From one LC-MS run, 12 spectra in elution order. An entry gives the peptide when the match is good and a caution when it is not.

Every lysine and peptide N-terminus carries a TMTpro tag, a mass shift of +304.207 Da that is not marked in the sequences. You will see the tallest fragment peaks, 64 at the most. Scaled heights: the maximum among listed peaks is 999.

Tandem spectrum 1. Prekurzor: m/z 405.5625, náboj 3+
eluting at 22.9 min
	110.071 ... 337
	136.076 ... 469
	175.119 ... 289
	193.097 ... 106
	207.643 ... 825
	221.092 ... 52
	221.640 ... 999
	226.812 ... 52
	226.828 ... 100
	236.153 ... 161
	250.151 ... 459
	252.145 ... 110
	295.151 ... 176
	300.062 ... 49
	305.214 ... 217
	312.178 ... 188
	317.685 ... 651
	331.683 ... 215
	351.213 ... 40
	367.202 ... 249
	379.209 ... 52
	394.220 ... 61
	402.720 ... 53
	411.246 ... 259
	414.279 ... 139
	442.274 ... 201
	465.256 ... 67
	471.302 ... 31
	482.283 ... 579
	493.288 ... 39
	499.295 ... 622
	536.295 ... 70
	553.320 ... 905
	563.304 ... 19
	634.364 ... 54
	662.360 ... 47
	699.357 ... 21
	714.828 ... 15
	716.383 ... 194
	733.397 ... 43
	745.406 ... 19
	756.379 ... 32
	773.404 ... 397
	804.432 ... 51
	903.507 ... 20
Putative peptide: HGYAAVHR, probability 99%
Modified residues: only the fixed ones
Theoretical neutral mass: 1213.6641 Da
Backbone bonds with an ion: 7 of 7
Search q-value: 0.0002
Residues whose order the peaks leave open: none
Labelled peaks:
immonium H: 110.071
immonium Y: 136.076
y(1): 175.119
internal GY-CO: 193.097
internal GY: 221.092
b(1)^2: 221.640
b(2)^2: 250.151
y(2)-NH3: 295.151
whole tag: 305.214
y(2): 312.178
b(3)^2: 331.683
b(4)^2: 367.202
internal AAVH: 379.209
y(3)-NH3: 394.220
b(5)^2: 402.720
y(3): 411.246
a(1): 414.279
b(1): 442.274
y(4)-NH3: 465.256
a(2): 471.302
y(4): 482.283
b(2): 499.295
y(5)-NH3: 536.295
y(5): 553.320
a(3): 634.364
b(3): 662.360
y(6)-NH3: 699.357
y(6): 716.383
b(4): 733.397
y(7)-NH3: 756.379
y(7): 773.404
b(5): 804.432
b(6): 903.507

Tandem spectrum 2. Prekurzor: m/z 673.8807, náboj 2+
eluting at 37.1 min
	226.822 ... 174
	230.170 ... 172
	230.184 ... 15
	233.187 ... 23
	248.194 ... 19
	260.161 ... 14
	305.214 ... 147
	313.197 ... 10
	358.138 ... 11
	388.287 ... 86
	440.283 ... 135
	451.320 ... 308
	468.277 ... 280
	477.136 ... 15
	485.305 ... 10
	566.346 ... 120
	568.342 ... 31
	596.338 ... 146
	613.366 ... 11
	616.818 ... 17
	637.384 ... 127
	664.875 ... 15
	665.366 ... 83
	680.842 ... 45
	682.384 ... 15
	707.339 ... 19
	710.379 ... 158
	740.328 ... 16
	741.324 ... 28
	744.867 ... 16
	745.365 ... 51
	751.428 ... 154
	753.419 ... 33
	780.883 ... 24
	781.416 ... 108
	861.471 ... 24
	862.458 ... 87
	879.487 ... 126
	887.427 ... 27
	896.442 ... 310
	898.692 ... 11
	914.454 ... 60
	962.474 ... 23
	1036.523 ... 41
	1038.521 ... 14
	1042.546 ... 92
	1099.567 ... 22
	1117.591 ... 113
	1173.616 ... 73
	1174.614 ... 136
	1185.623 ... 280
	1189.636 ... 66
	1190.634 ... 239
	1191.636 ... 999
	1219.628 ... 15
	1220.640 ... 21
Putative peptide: YQGGADK, probability 70%; else YQGGDAK, probability 5%
Labelled peaks under the best match:
whole tag: 305.214
a(1): 440.283
y(1): 451.320
b(1): 468.277
y(2): 566.346
a(2): 568.342
b(2): 596.338
y(3): 637.384
prec-H2O^2: 664.875
prec-NH3^2: 665.366
a(4): 682.384
b(4): 710.379
y(5): 751.428
a(5): 753.419
b(5): 781.416
y(6)-H2O: 861.471
y(6)-NH3: 862.458
y(6): 879.487
b(6): 896.442

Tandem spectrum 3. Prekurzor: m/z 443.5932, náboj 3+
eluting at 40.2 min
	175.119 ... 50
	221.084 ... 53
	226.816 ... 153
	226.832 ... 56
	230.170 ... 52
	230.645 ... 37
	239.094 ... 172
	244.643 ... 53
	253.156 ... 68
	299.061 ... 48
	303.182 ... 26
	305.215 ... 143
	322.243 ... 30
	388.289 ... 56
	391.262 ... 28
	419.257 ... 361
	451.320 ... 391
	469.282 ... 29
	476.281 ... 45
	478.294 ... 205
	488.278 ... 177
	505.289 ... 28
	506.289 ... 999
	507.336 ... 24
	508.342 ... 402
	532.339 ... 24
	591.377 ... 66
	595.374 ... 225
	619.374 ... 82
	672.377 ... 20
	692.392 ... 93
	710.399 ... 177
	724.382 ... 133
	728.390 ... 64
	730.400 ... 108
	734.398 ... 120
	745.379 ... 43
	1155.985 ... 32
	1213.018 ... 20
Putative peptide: NSLDSGK, probability 99%
Modified residues: only the fixed ones
Theoretical neutral mass: 1327.7593 Da
Backbone bonds with an ion: 6 of 6
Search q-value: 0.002
Residues whose order the peaks leave open: none
Labelled peaks:
whole tag: 305.215
a(1): 391.262
b(1): 419.257
y(1): 451.320
a(2): 478.294
b(2)-H2O: 488.278
b(2): 506.289
y(2): 508.342
a(3): 591.377
y(3): 595.374
b(3): 619.374
y(4)-H2O: 692.392
y(4): 710.399
b(4): 734.398

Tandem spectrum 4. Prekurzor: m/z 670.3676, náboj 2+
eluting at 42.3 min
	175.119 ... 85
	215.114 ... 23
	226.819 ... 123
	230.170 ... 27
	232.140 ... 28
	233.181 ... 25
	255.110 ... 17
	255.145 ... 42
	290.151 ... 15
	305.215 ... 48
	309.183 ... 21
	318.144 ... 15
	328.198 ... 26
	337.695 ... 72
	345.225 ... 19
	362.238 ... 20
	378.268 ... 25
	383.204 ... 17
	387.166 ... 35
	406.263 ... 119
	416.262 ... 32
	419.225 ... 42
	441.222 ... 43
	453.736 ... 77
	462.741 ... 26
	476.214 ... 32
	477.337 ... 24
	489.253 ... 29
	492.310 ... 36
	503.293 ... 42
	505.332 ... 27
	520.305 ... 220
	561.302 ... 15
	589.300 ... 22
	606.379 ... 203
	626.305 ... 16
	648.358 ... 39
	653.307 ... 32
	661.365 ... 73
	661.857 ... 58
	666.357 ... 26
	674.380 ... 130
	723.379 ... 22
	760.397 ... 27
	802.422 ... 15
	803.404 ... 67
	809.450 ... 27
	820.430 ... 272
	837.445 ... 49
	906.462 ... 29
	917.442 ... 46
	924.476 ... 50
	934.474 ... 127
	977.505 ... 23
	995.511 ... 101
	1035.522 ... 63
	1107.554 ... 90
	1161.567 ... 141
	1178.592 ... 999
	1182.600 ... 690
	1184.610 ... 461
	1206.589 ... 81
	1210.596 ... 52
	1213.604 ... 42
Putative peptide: TNPGYSAIGR, probability 99%
Modified residues: only the fixed ones
Theoretical neutral mass: 1338.7217 Da
Backbone bonds with an ion: 9 of 9
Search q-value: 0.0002
Residues whose order the peaks leave open: none
Labelled peaks:
y(1): 175.119
y(2)-NH3: 215.114
y(2): 232.140
whole tag: 305.215
internal PGY: 318.144
y(3)-NH3: 328.198
y(3): 345.225
a(1): 378.268
b(1): 406.263
y(4): 416.262
internal PGYSA: 476.214
a(2): 492.310
y(5): 503.293
b(2): 520.305
internal PGYSAI: 589.300
prec-H2O^2: 661.365
prec-NH3^2: 661.857
y(6): 666.357
b(4): 674.380
y(7): 723.379
y(8)-H2O: 802.422
y(8)-NH3: 803.404
a(5): 809.450
y(8): 820.430
b(5): 837.445
b(6)-H2O: 906.462
y(9)-NH3: 917.442
b(6): 924.476
y(9): 934.474
b(7)-H2O: 977.505
b(7): 995.511

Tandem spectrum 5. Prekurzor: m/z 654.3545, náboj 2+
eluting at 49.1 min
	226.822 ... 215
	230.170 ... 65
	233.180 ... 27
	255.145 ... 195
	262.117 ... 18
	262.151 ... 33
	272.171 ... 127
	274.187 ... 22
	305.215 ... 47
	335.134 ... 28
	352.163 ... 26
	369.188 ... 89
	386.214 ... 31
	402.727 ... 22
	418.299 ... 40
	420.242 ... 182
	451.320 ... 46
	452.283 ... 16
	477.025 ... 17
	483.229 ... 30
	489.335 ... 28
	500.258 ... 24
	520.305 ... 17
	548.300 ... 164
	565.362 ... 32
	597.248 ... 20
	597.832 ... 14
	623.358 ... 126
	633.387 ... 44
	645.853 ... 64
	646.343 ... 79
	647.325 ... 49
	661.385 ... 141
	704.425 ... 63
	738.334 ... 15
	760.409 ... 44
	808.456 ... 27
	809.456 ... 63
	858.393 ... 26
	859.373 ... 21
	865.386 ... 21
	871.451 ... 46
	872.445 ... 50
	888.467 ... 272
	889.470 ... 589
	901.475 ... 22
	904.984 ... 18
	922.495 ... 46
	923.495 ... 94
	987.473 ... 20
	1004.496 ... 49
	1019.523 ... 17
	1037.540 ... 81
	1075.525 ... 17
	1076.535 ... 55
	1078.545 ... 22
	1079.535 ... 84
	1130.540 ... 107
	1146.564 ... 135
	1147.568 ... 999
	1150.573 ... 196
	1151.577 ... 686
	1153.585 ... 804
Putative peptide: DQIFNNPR, probability 99%
Modified residues: only the fixed ones
Theoretical neutral mass: 1306.6954 Da
Backbone bonds with an ion: 6 of 7
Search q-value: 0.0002
Residues whose order the peaks leave open: P7-R8
Labelled peaks:
y(2)-NH3: 255.145
y(2): 272.171
whole tag: 305.215
y(3)-NH3: 369.188
y(3): 386.214
b(1): 420.242
y(4)-NH3: 483.229
y(4): 500.258
a(2): 520.305
b(2): 548.300
a(3): 633.387
y(5): 647.325
b(3): 661.385
y(6): 760.409
b(4): 808.456
y(7): 888.467
b(5): 922.495

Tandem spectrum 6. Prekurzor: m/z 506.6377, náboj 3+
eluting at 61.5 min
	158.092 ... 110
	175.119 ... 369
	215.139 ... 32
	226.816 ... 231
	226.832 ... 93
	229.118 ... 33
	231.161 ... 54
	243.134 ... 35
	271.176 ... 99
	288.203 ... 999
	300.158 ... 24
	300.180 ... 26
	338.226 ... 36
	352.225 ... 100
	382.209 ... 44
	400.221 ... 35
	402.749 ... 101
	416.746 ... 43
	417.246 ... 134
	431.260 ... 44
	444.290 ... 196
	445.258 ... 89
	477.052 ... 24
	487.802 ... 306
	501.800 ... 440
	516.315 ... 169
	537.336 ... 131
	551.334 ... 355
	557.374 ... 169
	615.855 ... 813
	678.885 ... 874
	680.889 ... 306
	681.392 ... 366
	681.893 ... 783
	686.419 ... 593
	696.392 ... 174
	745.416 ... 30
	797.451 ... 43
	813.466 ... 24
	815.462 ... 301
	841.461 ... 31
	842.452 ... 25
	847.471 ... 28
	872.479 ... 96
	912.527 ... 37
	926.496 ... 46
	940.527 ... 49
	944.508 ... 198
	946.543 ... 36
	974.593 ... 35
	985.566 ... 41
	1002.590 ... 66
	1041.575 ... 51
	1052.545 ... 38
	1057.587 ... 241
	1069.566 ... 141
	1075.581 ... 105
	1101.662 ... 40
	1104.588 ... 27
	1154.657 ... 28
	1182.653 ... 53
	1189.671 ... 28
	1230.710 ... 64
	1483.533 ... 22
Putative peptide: RLEEGLVELR, probability 99%
Modified residues: only the fixed ones
Theoretical neutral mass: 1516.8898 Da
Backbone bonds with an ion: 9 of 9
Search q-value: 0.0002
Residues whose order the peaks leave open: none
Labelled peaks:
y(1)-NH3: 158.092
y(1): 175.119
internal LE-CO: 215.139
internal VE: 229.118
b(1)^2: 231.161
internal LE: 243.134
y(2)-NH3: 271.176
y(2): 288.203
internal EGL: 300.158
b(3)^2: 352.225
y(3)-NH3: 400.221
b(4)^2: 416.746
y(3): 417.246
b(5)^2: 445.258
b(6)^2: 501.800
y(4): 516.315
b(7)^2: 551.334
b(2)-NH3: 557.374
b(8)^2: 615.855
y(6): 686.419
y(7)-H2O: 797.451
y(7): 815.462
b(5)-NH3: 872.479
y(8)-H2O: 926.496
y(8): 944.508
a(6): 974.593
b(6)-NH3: 985.566
b(6): 1002.590
y(9): 1057.587
b(7): 1101.662
b(8): 1230.710

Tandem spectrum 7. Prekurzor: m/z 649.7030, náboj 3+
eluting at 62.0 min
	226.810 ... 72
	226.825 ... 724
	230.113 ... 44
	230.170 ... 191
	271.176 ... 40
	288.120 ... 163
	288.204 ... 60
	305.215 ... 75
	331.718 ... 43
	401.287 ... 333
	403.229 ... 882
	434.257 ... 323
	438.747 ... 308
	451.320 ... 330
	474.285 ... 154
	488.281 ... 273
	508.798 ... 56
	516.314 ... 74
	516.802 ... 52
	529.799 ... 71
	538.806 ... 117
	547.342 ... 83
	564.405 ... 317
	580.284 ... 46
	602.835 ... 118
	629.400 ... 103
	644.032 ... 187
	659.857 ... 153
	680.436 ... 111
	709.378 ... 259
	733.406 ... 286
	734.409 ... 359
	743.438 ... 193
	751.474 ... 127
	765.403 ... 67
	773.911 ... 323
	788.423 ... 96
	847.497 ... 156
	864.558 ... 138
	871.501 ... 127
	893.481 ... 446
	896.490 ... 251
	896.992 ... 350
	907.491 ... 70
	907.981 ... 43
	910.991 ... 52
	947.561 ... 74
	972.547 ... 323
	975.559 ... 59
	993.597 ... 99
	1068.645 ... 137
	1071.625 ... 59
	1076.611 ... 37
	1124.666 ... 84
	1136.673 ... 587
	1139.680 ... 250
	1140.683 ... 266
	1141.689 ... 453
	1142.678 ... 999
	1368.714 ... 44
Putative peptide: LQSDQVLETANRLR, probability 90%
Modified residues: only the fixed ones
Theoretical neutral mass: 1946.0870 Da
Backbone bonds with an ion: 4 of 13
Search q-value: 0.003
Residues whose order the peaks leave open: Q2-Q5, L7-R12, L13-R14
Labelled peaks:
y(2)-NH3: 271.176
y(2): 288.204
whole tag: 305.215
prec-NH3^3: 644.032
y(13)^2: 765.403
y(8): 972.547
b(6): 975.559
y(9): 1071.625

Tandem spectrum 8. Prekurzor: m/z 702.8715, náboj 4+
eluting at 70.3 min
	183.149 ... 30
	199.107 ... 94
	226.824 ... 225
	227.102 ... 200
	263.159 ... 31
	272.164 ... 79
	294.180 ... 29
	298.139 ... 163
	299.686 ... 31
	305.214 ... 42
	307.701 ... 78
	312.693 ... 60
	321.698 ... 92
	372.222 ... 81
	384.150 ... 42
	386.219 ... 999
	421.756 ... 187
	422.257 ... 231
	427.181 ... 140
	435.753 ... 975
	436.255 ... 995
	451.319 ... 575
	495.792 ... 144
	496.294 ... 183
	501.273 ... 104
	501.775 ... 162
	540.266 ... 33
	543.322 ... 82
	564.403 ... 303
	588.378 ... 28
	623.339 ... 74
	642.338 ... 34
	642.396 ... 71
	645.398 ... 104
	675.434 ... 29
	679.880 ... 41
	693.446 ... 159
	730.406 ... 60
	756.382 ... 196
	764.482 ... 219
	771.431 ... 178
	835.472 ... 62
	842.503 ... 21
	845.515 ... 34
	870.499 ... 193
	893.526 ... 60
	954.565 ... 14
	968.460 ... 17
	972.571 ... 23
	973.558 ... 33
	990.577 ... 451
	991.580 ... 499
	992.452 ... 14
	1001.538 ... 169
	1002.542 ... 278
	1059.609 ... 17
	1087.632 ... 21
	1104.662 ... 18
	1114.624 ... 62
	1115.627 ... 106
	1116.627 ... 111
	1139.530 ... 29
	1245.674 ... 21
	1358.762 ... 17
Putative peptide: SSYNPDGNPLTIGEDVTVGHK, probability 90%
Modified residues: only the fixed ones
Theoretical neutral mass: 2807.4587 Da
Backbone bonds with an ion: 12 of 20
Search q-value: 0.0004
Residues whose order the peaks leave open: S1-Y3, P5-D6, G7-N8, P9-L10, G13-E14, D15-V16, T17-V18
Labelled peaks:
whole tag: 305.214
y(1): 451.319
y(2): 588.378
y(9)^2: 623.339
b(3): 642.338
y(3): 645.398
y(10)^2: 679.880
y(11)^2: 730.406
b(4): 756.382
y(13)^2: 835.472
y(5): 845.515
b(6): 968.460
y(7): 1059.609
b(8): 1139.530
y(9): 1245.674
y(10): 1358.762
Looks chimeric with: HTVEVMIPEAEIK (3+, m/z 702.07): b(2) 543.322, y(2) 564.403, y(3) 693.446, y(4) 764.482, b(4) 771.431, b(5) 870.499, y(5) 893.526, y(6) 990.577, b(6) 1001.538, b(7) 1114.624

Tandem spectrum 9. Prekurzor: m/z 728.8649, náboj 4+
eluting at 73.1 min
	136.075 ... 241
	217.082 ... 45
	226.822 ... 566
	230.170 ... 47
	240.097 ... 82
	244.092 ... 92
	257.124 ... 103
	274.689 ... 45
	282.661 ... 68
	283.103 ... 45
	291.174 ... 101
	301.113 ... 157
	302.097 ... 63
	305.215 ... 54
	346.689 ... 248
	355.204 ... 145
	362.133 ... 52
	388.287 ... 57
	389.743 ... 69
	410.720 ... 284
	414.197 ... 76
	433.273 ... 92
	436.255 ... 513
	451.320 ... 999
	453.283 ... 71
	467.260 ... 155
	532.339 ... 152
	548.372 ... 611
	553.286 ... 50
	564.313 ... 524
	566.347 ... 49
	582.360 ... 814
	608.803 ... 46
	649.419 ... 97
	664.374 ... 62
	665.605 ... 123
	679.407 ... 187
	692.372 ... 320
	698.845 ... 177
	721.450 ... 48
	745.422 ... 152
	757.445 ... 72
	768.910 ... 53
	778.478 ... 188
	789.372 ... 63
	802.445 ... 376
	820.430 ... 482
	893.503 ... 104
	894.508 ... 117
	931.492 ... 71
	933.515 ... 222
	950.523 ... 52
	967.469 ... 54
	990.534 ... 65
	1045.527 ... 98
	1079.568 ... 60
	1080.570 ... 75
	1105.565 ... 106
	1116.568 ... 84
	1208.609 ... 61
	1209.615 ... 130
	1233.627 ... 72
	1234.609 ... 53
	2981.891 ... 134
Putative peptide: MQQQLGDQYSELAANEGYMK, probability 99%
Modified residues: only the fixed ones
Theoretical neutral mass: 2911.4341 Da
Backbone bonds with an ion: 15 of 19
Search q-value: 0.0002
Residues whose order the peaks leave open: Y9-A13
Labelled peaks:
immonium Y: 136.075
internal SE: 217.082
internal DQ: 244.092
internal QQ: 257.124
internal GDQ: 301.113
whole tag: 305.215
internal QLGD: 414.197
b(1): 436.255
y(1): 451.320
b(2): 564.313
y(2): 582.360
a(3): 664.374
b(3): 692.372
y(3): 745.422
y(4): 802.445
b(4): 820.430
y(5): 931.492
b(5): 933.515
b(6): 990.534
y(6): 1045.527
b(7): 1105.565
y(7): 1116.568
b(8): 1233.627
Looks chimeric with: QVFVDGEEVNLTPK (3+, m/z 728.41): b(2) 532.339, y(2) 548.372, y(3) 649.419, b(3) 679.407, b(4) 778.478, b(5) 893.503, b(6) 950.523, b(7) 1079.568, b(8) 1208.609

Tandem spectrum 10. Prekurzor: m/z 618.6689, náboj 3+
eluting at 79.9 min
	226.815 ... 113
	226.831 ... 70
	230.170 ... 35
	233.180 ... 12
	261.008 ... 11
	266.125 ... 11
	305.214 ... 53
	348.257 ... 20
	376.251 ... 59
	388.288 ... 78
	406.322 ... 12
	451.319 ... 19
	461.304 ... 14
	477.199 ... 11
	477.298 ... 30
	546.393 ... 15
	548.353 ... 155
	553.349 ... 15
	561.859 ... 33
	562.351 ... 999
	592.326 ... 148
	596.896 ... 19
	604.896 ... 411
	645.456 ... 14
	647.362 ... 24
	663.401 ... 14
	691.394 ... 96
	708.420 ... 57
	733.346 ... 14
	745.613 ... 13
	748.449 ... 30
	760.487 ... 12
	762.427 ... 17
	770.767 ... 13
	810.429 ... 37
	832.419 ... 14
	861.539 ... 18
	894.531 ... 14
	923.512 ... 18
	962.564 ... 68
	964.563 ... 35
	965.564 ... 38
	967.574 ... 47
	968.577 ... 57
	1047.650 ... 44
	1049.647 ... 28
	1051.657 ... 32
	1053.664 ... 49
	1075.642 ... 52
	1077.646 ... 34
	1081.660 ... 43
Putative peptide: NVEYLVVEAAGETR, probability 90%
Modified residues: only the fixed ones
Theoretical neutral mass: 1852.9855 Da
Backbone bonds with an ion: 5 of 13
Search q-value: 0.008
Residues whose order the peaks leave open: N1-E3, E8-R14
Labelled peaks:
whole tag: 305.214
b(3): 647.362
y(7): 733.346
b(4): 810.429
y(8): 832.419
b(5): 923.512

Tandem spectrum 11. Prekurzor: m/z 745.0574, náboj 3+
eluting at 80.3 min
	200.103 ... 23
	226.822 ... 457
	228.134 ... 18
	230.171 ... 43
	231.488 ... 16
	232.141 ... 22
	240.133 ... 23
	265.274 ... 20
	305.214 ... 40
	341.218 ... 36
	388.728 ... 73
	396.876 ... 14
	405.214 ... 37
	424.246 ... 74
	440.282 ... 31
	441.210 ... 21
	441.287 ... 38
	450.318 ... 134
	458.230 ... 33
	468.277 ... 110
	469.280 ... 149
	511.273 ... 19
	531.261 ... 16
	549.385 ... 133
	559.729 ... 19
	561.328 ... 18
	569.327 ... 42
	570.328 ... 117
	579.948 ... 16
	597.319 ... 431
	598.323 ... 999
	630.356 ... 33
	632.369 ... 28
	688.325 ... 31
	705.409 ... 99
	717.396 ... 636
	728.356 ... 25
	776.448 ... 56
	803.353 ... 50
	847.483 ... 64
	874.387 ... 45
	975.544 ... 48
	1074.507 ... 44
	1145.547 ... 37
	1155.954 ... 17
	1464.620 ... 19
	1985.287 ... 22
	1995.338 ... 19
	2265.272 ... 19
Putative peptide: TLADAAQLASLADETPEGR, probability 90%
Modified residues: only the fixed ones
Theoretical neutral mass: 2232.1558 Da
Backbone bonds with an ion: 10 of 18
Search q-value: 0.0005
Residues whose order the peaks leave open: T1-D4, S10-L11, E14-E17, G18-R19
Labelled peaks:
y(2): 232.141
whole tag: 305.214
y(4)-NH3: 441.210
y(6): 688.325
b(4): 705.409
b(5): 776.448
y(7): 803.353
b(6): 847.483
y(8): 874.387
b(7): 975.544
y(10): 1074.507
y(11): 1145.547

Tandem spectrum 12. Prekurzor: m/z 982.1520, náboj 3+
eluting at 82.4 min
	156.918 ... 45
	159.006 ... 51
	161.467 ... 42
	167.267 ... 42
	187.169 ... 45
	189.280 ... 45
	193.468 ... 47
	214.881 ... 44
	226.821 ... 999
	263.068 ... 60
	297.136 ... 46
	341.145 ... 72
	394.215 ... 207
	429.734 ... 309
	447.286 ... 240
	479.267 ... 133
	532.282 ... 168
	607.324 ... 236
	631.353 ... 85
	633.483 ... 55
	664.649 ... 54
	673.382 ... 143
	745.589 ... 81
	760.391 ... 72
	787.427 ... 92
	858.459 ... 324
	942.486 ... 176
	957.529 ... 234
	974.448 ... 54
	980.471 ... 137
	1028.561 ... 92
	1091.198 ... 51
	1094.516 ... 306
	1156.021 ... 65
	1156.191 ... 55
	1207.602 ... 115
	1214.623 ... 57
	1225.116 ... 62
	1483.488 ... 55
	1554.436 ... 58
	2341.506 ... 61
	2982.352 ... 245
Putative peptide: AAPENAVANAYDM[Oxidation]VINGYEVGGGSVR, probability 90%
Modified residues: oxidation on M13
Theoretical neutral mass: 2943.4357 Da
Backbone bonds with an ion: 12 of 25
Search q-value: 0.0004
Residues whose order the peaks leave open: A1-A2, P3-E4, N9-V14, G17-Y18, G21-R26
Labelled peaks:
internal PEN: 341.145
b(2): 447.286
y(6): 532.282
y(7): 631.353
b(4): 673.382
y(8): 760.391
b(5): 787.427
b(6): 858.459
b(7): 957.529
y(10): 980.471
b(8): 1028.561
y(11): 1094.516
y(12): 1207.602

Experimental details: Digestion protease: trypsin. Acquisition instrument: Orbitrap Fusion Lumos.